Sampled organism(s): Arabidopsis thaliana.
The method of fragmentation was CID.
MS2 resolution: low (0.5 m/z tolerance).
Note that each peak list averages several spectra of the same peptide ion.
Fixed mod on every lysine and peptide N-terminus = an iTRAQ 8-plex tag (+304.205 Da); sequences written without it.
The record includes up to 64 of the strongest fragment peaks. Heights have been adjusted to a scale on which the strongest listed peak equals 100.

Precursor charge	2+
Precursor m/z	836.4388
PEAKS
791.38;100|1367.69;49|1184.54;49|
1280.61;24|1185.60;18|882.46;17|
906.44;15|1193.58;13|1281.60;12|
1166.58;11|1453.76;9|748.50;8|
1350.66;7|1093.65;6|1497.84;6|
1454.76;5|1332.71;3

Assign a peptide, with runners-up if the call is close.
SSTSVDTSDSLLR [0.99]

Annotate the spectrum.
{"748.50": "b_5-18", "791.38": "y_7", "906.44": "y_8", "1166.58": "b_9-18", "1184.54": "b_9", "1185.60": "b_9 isotope", "1193.58": "y_11", "1280.61": "y_12", "1281.60": "y_12 isotope", "1497.84": "b_12"}